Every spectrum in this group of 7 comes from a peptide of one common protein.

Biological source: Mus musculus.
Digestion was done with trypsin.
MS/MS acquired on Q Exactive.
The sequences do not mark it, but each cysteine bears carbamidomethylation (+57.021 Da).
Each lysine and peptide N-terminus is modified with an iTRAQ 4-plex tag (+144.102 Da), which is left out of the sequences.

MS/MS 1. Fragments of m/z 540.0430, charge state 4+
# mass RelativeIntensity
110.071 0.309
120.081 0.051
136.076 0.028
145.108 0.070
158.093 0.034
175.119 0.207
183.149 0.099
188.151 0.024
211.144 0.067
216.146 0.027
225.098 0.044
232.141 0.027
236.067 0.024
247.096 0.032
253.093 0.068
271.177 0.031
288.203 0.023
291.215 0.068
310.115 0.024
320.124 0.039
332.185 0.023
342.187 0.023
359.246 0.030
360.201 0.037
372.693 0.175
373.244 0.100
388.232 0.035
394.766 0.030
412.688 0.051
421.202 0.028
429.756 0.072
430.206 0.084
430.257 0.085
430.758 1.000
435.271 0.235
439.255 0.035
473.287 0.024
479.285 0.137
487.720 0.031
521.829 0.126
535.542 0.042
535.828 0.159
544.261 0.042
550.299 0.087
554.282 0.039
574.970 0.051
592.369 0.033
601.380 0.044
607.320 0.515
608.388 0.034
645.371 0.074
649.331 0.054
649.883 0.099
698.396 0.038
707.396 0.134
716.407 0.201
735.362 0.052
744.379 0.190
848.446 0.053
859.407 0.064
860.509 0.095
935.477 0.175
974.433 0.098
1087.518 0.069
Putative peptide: AGSLKDPLLDDHGDFIR, high
Explained peaks:
ion	m/z
b6 2+	430.758
y5	607.320
immonium H	110.071
y3	435.271
y1	175.119
y6	744.379
y6 2+	372.693
b15 2+	935.477
b8 2+	535.828
b7 2+	479.285
b11 2+	707.396
b5 2+	373.244
b10 2+	649.883
internal-PL-CO	183.149
y8	974.433
b6	860.509
y4	550.299
y7 2+	430.206
cleaved tag	145.108
y9	1087.518
internal-DH	253.093
internal-PL	211.144
y7	859.407
y11 2+	649.331
immonium F	120.081
b14 3+	574.970
internal-DH-CO	225.098
y9 2+	544.261
parent-H2O 4+	535.542
internal-GDF	320.124
internal-PLLDD	554.282
b11-H2O 2+	698.396
b3	360.201
internal-DPLL	439.255
internal-KD	388.232
y1-NH3	158.093
b9 2+	592.369
y2-NH3	271.177
y8 2+	487.720
y7-H2O 2+	421.202
b1	216.146
b4	473.287
a1	188.151
internal-DHG	310.115
b3-H2O	342.187
y2	288.203

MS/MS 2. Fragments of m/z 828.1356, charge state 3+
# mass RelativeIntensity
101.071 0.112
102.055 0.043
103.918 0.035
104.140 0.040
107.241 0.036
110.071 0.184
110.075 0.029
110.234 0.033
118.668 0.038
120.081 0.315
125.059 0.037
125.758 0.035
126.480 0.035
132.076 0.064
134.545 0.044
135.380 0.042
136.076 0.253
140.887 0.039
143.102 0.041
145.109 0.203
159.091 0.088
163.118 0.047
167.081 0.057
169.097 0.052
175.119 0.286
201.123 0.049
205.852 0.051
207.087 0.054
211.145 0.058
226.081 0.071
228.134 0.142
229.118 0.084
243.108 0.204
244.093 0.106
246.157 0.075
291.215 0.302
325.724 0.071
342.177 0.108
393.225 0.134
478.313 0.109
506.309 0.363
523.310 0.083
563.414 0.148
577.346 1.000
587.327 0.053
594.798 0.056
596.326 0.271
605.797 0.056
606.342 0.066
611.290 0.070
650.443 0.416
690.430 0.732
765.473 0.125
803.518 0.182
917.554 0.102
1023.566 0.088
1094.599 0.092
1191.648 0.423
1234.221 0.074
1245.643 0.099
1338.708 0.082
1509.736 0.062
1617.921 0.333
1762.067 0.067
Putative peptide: TFLALINQVFPAEEDSKK, high
Explained peaks:
ion	m/z
b4	577.346
b5	690.430
y8	1191.648
y3	650.443
b3	506.309
immonium F	120.081
y1	291.215
y8 2+	596.326
internal-NQ	243.108
cleaved tag	145.109
b6	803.518
y2	563.414
internal-IN	228.134
b2	393.225
y4	765.473
immonium Q	101.071
a3	478.313
internal-NQV	342.177
b7	917.554
y7	1094.599
y6	1023.566
y9	1338.708
b1	246.157
y3 2+	325.724
y8-H2O 2+	587.327
internal-PA	169.097
immonium E	102.055

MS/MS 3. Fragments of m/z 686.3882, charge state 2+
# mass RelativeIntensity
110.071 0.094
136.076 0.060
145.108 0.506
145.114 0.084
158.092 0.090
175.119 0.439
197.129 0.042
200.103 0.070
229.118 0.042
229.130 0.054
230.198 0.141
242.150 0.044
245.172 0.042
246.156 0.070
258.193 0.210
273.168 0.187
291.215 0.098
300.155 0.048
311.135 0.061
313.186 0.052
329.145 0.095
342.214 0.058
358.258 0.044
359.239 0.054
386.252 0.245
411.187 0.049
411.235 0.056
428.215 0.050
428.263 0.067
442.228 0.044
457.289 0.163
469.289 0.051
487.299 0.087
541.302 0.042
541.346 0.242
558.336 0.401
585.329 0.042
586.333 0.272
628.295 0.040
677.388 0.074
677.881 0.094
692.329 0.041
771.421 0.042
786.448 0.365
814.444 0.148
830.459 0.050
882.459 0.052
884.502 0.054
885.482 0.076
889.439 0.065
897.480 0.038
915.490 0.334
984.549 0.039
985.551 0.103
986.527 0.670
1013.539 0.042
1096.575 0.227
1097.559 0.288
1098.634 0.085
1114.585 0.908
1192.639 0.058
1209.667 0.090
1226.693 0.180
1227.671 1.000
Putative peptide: IQAEVEAQLAR, high
Explained peaks:
ion	m/z
y10	1114.585
y9	986.527
cleaved tag	145.108
y1	175.119
y5	558.336
y7	786.448
y8	915.490
y10-NH3	1097.559
b4	586.333
b2	386.252
y10-H2O	1096.575
b1	258.193
b3	457.289
b6	814.444
a1	230.198
internal-QAE	329.145
parent-NH3 2+	677.881
y1-NH3	158.092
y4	487.299
b7	885.482
parent-H2O 2+	677.388
internal-QA	200.103
y2	246.156
internal-QAE-H2O	311.135
y3-NH3	342.214
y3	359.239
y2-NH3	229.130
internal-AQL	313.186
y4-H2O	469.289
internal-QAEV	428.215
internal-AEV	300.155
internal-EAQL	442.228
internal-QL	242.150
a2	358.258
internal-EV	229.118
b8	1013.539
y8-H2O	897.480

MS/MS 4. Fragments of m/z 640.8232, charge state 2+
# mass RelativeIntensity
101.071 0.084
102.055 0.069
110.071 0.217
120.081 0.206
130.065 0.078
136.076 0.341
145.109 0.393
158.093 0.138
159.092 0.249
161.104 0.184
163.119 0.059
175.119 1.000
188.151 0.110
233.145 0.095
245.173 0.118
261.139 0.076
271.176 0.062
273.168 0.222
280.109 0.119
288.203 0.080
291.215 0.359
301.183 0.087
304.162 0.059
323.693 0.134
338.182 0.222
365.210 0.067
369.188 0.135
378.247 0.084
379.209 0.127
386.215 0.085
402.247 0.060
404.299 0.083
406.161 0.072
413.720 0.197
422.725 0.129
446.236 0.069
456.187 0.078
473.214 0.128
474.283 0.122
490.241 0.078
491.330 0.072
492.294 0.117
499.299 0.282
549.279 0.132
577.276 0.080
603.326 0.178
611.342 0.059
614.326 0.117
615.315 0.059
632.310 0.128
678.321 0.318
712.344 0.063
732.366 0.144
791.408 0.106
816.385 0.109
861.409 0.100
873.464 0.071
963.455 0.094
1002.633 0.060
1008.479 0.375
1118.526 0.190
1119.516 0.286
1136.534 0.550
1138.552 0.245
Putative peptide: QFEEIWER, high
Explained peaks:
ion	m/z
y1	175.119
cleaved tag	145.109
y7	1008.479
b4	678.321
immonium W	159.092
b1	273.168
immonium F	120.081
y4	603.326
y5	732.366
y1-NH3	158.093
b3	549.279
y3-NH3	473.214
parent-NH3 2+	632.310
a1	245.173
b5	791.408
y6	861.409
immonium Q	101.071
y3	490.241
internal-FEE	406.161
immonium E	102.055
y2	304.162

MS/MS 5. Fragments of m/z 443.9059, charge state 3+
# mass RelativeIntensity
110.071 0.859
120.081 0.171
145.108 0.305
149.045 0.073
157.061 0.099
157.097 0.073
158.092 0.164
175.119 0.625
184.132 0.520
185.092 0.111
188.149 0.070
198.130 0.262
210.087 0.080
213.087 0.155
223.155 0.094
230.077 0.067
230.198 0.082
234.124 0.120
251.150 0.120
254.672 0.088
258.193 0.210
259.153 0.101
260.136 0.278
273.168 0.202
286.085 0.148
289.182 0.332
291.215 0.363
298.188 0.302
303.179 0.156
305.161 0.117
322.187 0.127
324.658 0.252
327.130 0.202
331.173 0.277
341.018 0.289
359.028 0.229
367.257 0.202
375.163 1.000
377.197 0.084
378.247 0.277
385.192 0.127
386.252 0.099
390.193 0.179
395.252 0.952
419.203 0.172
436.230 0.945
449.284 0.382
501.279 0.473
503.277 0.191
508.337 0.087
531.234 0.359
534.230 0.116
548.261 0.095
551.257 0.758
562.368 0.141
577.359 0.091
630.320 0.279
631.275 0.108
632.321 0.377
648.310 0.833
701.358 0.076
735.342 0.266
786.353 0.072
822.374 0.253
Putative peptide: LHLSSPDNFR, high
Explained peaks:
ion	m/z
b2	395.252
y3	436.230
immonium H	110.071
y5	648.310
y4	551.257
y1	175.119
b4-H2O 2+	289.182
cleaved tag	145.108
b4 2+	298.188
y6	735.342
b2 2+	198.130
y7	822.374
y5 2+	324.658
b1	258.193
internal-PDN	327.130
a2	367.257
y3-NH3	419.203
immonium F	120.081
y1-NH3	158.092
internal-PD	213.087
y2	322.187
internal-HL	251.150
y2-NH3	305.161
y4-NH3	534.230
internal-SP	185.092
internal-HL-CO	223.155
b4-H2O	577.359
b3 2+	254.672
b3	508.337
a1	230.198
internal-SP-CO	157.097
internal-DN	230.077

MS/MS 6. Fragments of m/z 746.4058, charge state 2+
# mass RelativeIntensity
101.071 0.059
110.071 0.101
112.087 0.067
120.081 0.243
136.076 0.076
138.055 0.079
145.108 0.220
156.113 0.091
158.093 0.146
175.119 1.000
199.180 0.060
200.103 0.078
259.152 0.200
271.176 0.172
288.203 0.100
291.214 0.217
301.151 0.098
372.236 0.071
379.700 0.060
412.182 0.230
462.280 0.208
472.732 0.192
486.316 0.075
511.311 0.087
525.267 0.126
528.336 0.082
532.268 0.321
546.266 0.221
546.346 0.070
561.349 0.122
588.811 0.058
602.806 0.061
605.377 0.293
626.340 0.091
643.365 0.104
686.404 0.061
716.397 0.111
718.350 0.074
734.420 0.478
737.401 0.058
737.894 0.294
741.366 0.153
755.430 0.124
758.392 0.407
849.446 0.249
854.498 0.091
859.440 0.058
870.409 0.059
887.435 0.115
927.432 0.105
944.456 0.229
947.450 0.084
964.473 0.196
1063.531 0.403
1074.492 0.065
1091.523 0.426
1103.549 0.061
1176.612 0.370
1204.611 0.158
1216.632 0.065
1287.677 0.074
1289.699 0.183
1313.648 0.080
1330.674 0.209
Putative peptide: NLRDDEGFIIR, high
Explained peaks:
ion	m/z
y1	175.119
y6	734.420
b8	1091.523
b5	758.392
a8	1063.531
a9	1176.612
parent-NH3 2+	737.894
y5	605.377
y7	849.446
immonium F	120.081
b7	944.456
b8 2+	546.266
cleaved tag	145.108
b1	259.152
y8	964.473
b7 2+	472.732
y2-NH3	271.176
b9	1204.611
b5-NH3	741.366
y1-NH3	158.093
b6	887.435
b7-NH3	927.432
b4	643.365
y2	288.203
b4-NH3	626.340
b3-NH3	511.311
y8-NH3	947.450
b3	528.336
b2	372.236
immonium R-NH3	112.087
y10-NH3	1216.632
b8-NH3	1074.492
b9 2+	602.806
y9-NH3	1103.549
b5 2+	379.700
b6-NH3	870.409
parent-H2O 2+	737.401
a6	859.440

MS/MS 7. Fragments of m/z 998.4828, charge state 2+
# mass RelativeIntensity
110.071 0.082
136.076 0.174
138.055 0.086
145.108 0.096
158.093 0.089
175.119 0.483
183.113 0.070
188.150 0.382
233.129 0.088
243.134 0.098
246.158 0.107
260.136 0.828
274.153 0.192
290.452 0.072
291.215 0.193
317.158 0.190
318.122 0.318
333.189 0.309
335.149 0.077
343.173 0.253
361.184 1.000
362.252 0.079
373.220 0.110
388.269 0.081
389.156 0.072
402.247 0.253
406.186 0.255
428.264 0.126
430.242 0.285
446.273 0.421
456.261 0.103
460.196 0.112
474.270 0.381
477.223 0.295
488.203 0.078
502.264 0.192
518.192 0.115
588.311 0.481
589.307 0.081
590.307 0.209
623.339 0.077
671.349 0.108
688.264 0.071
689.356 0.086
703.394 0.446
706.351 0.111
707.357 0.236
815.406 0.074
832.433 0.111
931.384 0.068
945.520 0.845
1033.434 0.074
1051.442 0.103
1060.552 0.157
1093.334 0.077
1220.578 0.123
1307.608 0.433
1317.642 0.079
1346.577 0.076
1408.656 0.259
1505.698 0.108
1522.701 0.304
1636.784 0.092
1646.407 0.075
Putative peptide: DTINTSCDIELLAACR, high
Explained peaks:
ion	m/z
b2	361.184
y8	945.520
b1	260.136
y1	175.119
b4	588.311
y6	703.394
y11	1307.608
a3	446.273
b3	474.270
y2-NH3	318.122
a2	333.189
y13	1522.701
y4	477.223
y12	1408.656
y3	406.186
b2-H2O	343.173
y5	590.307
y9	1060.552
y10	1220.578
internal-CDIE	518.192
y4-NH3	460.196
y7	832.433
b5-H2O	671.349
b3-H2O	456.261
b8	1051.442
internal-IE	243.134
cleaved tag	145.108
y1-NH3	158.093
b5	689.356
y2	335.149
b8-H2O	1033.434
y7-NH3	815.406
y3-NH3	389.156

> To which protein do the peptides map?
Unconventional myosin-VI (Myo6, Q64331).

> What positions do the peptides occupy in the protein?
TFLALINQVFPAEEDSKK (40-57), LHLSSPDNFR (263-272), AGSLKDPLLDDHGDFIR (303-319), NLRDDEGFIIR (570-580), IQAEVEAQLAR (981-991), DTINTSCDIELLAACR (1064-1079), QFEEIWER (1225-1232).

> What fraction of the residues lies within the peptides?
Coverage 7% (91/1262 residues).